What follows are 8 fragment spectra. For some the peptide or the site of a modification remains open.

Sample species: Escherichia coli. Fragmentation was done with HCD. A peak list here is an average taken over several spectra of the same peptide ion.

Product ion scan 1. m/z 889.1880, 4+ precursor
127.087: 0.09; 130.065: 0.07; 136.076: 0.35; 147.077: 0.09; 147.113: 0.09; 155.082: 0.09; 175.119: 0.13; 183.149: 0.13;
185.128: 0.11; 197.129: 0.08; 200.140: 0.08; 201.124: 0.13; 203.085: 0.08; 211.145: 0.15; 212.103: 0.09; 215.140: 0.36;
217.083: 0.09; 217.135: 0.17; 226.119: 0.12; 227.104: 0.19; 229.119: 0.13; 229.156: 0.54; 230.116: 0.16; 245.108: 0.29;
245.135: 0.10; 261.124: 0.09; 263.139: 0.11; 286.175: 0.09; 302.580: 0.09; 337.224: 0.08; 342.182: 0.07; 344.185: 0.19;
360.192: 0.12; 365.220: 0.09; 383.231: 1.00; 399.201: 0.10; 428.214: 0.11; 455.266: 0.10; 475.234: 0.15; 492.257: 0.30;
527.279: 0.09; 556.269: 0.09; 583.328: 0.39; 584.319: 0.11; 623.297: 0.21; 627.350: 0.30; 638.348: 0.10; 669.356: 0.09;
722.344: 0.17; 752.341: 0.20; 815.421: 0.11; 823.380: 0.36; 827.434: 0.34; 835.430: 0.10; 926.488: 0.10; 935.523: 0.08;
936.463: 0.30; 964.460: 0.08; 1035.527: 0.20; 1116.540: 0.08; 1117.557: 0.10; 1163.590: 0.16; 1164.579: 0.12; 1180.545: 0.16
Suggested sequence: LAENQLLLDDSYNANVGSMTAAVQVLAEMPGYR [90%]
Modifications: none; Share of listed intensity explained: 29%; Protein match: UDP-N-acetylmuramoyl-tripeptide--D-alanyl-D-alanine ligase (murF, P11880); Residues: 322-354; Order taken from the database: L1-A2, E3-N4, L7-V23, P30-Y32
Marked peaks: {"175.12": "y1", "492.26": "y4", "623.30": "y5", "752.34": "y6", "823.38": "y7", "936.46": "y8", "1035.53": "y9", "1163.59": "y10", "185.13": "b2", "428.21": "b4", "556.27": "b5", "669.36": "b6", "475.23": "y4-NH3", "286.18": "a3", "342.18": "ANVG internal", "399.20": "NANV internal", "136.08": "immonium Y", "1164.58": "y10+i"}

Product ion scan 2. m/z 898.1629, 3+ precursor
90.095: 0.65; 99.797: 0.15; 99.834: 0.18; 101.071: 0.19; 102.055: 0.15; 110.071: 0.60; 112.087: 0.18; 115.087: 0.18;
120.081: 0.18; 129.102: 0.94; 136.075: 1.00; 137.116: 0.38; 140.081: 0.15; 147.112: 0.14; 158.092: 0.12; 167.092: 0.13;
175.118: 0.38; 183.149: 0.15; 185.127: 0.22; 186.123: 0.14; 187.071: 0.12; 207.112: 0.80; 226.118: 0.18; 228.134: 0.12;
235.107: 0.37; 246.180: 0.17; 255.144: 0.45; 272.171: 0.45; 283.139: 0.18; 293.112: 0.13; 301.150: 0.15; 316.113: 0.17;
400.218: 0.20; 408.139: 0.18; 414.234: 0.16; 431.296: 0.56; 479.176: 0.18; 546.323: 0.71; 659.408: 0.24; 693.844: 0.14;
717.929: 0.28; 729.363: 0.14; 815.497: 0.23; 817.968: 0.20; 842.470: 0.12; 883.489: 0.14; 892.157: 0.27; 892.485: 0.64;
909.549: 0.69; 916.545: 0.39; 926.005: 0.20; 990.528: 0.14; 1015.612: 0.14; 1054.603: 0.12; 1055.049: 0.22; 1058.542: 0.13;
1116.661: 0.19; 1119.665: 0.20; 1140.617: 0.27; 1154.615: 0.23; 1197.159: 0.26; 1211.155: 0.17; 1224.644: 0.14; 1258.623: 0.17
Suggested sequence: KVLSREESEAEQAVARPQVTVIPR [90%]
Modifications: none; Share of listed intensity explained: 34%; Protein match: Poly(A) polymerase I (pcnB, P0ABF1); Residues: 11-34; Order taken from the database: K1-R5, S8-E9, A10-E11, V14-R16, P17-V21
Marked peaks: {"175.12": "y1", "272.17": "y2", "909.55": "y8", "717.93": "y13²⁺", "817.97": "y15²⁺", "926.01": "y17²⁺", "990.53": "y18²⁺", "1055.05": "y19²⁺", "842.47": "b7", "1058.54": "b9", "1258.62": "b11", "693.84": "b12²⁺", "729.36": "b13²⁺", "1154.62": "b21²⁺", "1211.16": "b22²⁺", "158.09": "y1-NH3", "255.14": "y2-NH3", "1119.67": "y10-NH3", "1224.64": "y22-NH3²⁺", "892.16": "p-H2O³⁺", "101.07": "immonium Q", "102.06": "immonium E", "112.09": "immonium R-NH3", "892.49": "p-H2O³⁺+i"}

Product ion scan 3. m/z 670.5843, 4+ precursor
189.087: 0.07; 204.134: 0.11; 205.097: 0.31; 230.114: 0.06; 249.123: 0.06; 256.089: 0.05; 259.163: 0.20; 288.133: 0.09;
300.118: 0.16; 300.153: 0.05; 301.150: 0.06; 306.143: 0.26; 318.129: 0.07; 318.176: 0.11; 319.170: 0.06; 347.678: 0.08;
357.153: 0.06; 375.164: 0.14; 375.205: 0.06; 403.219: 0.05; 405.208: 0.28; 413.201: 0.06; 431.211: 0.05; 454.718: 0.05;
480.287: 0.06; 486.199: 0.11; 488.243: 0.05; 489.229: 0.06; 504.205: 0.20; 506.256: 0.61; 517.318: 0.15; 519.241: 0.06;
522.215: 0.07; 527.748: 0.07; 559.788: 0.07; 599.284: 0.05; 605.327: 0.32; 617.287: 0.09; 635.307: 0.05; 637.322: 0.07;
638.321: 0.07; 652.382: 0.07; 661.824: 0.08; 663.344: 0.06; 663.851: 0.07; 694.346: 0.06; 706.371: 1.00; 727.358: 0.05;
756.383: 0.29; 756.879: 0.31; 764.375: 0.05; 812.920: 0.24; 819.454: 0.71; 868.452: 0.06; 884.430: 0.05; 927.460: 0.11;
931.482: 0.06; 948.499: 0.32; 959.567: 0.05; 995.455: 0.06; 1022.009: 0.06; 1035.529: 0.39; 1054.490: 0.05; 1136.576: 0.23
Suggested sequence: KLEEHGMTQLGEN[+0.9840]HDITLDVSRR [90%]
Modifications: deamidation on N13; Share of listed intensity explained: 17%; Protein match: NADPH-dependent aldehyde reductase YqhD (yqhD, Q46856); Residues: 359-381; Order taken from the database: K1-E4, T8-Q9, G11-E12, N13-D15, I16-D19, V20-R23
Marked peaks: {"517.32": "y4", "259.16": "y4²⁺", "959.57": "y8", "480.29": "y8²⁺", "663.85": "y11²⁺", "756.88": "y13²⁺", "1022.01": "y18²⁺", "727.36": "y19³⁺", "637.32": "b5", "319.17": "b5²⁺", "694.35": "b6", "347.68": "b6²⁺", "413.20": "b7²⁺", "1054.49": "b9", "527.75": "b9²⁺", "868.45": "y15-H2O²⁺", "454.72": "b8-H2O²⁺", "519.24": "b9-NH3²⁺"}

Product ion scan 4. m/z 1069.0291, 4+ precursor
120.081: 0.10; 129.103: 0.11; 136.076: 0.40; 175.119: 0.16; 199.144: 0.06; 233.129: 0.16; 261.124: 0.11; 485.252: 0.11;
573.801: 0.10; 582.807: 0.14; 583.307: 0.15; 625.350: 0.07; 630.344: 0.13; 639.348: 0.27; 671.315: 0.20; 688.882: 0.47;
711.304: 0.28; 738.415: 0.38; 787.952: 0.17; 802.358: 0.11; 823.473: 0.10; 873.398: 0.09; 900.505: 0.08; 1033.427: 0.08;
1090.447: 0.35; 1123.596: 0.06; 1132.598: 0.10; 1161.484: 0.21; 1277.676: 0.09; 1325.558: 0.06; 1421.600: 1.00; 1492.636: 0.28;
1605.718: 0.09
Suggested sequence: KLEEHGALANTIVVVATASESAALQ[+0.9840]YLAPYAGC[+57.0215]AMGEYFR [90%]
Modifications: deamidation on Q25 and carbamidomethylation on C33; Share of listed intensity explained: 93%; Protein match: ATP synthase subunit alpha (atpA, P0ABB0); Residues: 211-250; Order taken from the database: K1-T11, T17-Y26, P29-Y30, G36-E37, Y38-F39
Marked peaks: {"175.12": "y1", "485.25": "y3", "671.32": "y5", "802.36": "y6", "873.40": "y7", "1033.43": "y8", "1090.45": "y9", "1161.48": "y10", "1421.60": "y12", "711.30": "y12²⁺", "1492.64": "y13", "1605.72": "y14", "582.81": "b11²⁺", "639.35": "b12²⁺", "688.88": "b13²⁺", "738.42": "b14²⁺", "787.95": "b15²⁺", "823.47": "b16²⁺", "573.80": "b11-H2O²⁺", "630.34": "b12-H2O²⁺", "900.51": "b18-H2O²⁺", "1123.60": "b23-NH3²⁺", "199.14": "VV internal", "233.13": "PY-CO internal", "261.12": "PY internal", "120.08": "immonium F", "136.08": "immonium Y", "583.31": "b11²⁺+i"}

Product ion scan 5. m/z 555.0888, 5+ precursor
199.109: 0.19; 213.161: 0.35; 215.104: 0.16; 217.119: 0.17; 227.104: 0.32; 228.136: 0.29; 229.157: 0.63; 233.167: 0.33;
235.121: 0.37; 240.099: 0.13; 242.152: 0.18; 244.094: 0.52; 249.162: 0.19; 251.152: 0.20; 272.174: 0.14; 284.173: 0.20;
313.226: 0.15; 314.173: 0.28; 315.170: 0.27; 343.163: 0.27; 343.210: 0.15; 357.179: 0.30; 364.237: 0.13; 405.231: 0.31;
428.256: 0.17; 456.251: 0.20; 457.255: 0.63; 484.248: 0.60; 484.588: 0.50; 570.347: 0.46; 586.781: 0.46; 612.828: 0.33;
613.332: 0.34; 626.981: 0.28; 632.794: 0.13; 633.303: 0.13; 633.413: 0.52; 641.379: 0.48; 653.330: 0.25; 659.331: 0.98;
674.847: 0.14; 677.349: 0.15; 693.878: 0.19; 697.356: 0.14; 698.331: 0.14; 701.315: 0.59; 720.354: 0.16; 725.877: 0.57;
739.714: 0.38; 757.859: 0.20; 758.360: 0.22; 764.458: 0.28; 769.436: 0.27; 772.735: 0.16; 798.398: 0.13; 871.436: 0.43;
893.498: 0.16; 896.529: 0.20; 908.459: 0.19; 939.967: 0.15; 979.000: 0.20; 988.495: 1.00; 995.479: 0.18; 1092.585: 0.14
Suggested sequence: LGADVVGAIPHFEFTREYGVESLHK [90%]
Modifications: none; Share of listed intensity explained: 34%; Protein match: Cytosine deaminase (codA, P25524); Residues: 176-200; Order taken from the database: L1-A3, G7-I9, F12-V20, E21-L23, H24-K25
Marked peaks: {"284.17": "y2", "613.33": "y5", "871.44": "y14²⁺", "939.97": "y15²⁺", "626.98": "y15³⁺", "988.50": "y16²⁺", "659.33": "y16³⁺", "739.71": "y19³⁺", "772.74": "y20³⁺", "242.15": "b3", "357.18": "b4", "456.25": "b5", "428.26": "a5", "228.14": "VGA internal", "244.09": "GAD internal", "314.17": "DVV internal", "343.16": "GADV internal", "405.23": "FTR internal"}

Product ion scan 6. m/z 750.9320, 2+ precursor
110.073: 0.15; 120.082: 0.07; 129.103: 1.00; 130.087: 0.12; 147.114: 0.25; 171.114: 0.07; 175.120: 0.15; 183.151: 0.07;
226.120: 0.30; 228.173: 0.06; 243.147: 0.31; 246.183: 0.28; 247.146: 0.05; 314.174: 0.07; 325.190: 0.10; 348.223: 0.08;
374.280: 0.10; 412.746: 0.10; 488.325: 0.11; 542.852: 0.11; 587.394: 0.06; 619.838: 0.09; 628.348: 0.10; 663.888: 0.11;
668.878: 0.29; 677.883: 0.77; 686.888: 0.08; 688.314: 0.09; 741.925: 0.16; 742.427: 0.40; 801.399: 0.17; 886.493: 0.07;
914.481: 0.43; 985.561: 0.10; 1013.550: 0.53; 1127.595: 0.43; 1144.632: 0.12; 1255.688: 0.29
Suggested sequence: LGMDRDIIVNKVK [99%]
Modifications: none; Share of listed intensity explained: 81%; Protein match: Periplasmic oligopeptide-binding protein OppA (oppA, P23843); Residues: 321-333; Order taken from the database: L1-G2, M3-D4, R5-D6
Marked peaks: {"147.11": "y1", "246.18": "y2", "374.28": "y3", "488.33": "y4", "587.39": "y5", "542.85": "y9²⁺", "171.11": "b2", "688.31": "b6", "801.40": "b7", "914.48": "b8", "1013.55": "b9", "1127.60": "b10", "1255.69": "b11", "628.35": "b11²⁺", "677.88": "b12²⁺", "129.10": "y1-H2O", "130.09": "y1-NH3", "228.17": "y2-H2O", "619.84": "b11-NH3²⁺", "668.88": "b12-H2O²⁺", "886.49": "a8", "985.56": "a9", "741.93": "p-H2O²⁺", "742.43": "p-NH3²⁺", "243.15": "NK internal"}

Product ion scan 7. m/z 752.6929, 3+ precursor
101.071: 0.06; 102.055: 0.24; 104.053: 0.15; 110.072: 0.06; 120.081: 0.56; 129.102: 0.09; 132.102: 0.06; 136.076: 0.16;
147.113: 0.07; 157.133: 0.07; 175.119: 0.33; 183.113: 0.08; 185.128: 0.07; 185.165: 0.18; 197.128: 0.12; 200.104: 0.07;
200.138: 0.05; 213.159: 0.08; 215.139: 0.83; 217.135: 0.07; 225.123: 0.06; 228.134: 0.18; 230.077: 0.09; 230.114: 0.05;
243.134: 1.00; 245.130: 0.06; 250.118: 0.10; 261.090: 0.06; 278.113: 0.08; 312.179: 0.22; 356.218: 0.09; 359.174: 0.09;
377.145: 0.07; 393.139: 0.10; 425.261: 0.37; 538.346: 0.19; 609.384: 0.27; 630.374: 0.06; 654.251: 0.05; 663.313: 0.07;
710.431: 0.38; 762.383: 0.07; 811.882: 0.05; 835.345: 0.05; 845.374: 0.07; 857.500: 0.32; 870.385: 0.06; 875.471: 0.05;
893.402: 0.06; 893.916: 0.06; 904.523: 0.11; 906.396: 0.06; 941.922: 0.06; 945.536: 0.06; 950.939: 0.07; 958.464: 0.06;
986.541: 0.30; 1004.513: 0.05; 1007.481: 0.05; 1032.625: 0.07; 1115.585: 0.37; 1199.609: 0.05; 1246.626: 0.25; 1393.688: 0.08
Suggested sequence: LELN[+0.9840]YDNFMEEFTAILHR [80%]; LELNYDN[+0.9840]FMEEFTAILHR [15%]
The doubt is over which residue is modified.
Protein match: Tol-Pal system protein TolQ (tolQ, P0ABU9); Residues: 202-219
Marked peaks (top candidate): {"175.12": "y1", "312.18": "y2", "425.26": "y3", "538.35": "y4", "609.38": "y5", "710.43": "y6", "857.50": "y7", "986.54": "y8", "1115.59": "y9", "1246.63": "y10", "1393.69": "y11", "811.88": "y13²⁺", "950.94": "y15²⁺", "1007.48": "y16²⁺", "243.13": "b2", "356.22": "b3", "941.92": "y15-H2O²⁺", "225.12": "b2-H2O", "845.37": "b7-H2O", "215.14": "a2", "157.13": "AI-CO internal", "185.13": "AI internal", "230.08": "DN internal", "261.09": "ME internal", "377.15": "DNF internal", "393.14": "YDN internal", "102.06": "immonium E", "104.05": "immonium M", "110.07": "immonium H", "120.08": "immonium F", "136.08": "immonium Y"}

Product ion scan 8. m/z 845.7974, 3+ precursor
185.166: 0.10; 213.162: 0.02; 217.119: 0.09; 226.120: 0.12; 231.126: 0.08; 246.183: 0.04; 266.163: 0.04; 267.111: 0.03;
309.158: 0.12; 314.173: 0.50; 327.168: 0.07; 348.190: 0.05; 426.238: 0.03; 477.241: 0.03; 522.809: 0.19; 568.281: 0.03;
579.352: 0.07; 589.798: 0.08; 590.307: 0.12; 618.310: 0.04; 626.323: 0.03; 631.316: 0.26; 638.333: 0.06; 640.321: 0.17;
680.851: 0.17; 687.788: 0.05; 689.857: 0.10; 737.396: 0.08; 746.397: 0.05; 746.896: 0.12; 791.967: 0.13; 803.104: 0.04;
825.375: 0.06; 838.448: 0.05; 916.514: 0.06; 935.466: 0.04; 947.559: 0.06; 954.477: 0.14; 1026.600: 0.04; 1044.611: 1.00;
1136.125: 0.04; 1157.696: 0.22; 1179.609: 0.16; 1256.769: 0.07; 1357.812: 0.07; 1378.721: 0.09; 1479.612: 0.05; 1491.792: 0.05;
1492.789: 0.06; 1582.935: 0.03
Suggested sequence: KHESGVVTDPQTVLPTTTLREVK [99%]
Modifications: none; Share of listed intensity explained: 68%; Protein match: Inosine-5'-monophosphate dehydrogenase (guaB, P0ADG7); Residues: 88-110; Order taken from the database: E3-V6, P10-Q11, T16-E21, V22-K23
Marked peaks: {"246.18": "y2", "947.56": "y8", "1044.61": "y9", "522.81": "y9²⁺", "1157.70": "y10", "579.35": "y10²⁺", "1256.77": "y11", "1357.81": "y12", "1582.94": "y14", "791.97": "y14²⁺", "803.10": "y22³⁺", "266.16": "b2", "638.33": "b6", "737.40": "b7", "838.45": "b8", "477.24": "b9²⁺", "589.80": "b11²⁺", "640.32": "b12²⁺", "689.86": "b13²⁺", "1491.79": "b14", "746.40": "b14²⁺", "1026.60": "y9-H2O", "935.47": "b9-H2O", "631.32": "b12-H2O²⁺", "680.85": "b13-H2O²⁺", "185.17": "VL-CO internal", "213.16": "VL internal", "226.12": "PQ internal", "267.11": "HE internal", "309.16": "PQT-H2O internal", "327.17": "PQT internal", "426.24": "PQTV internal", "1492.79": "b14+i"}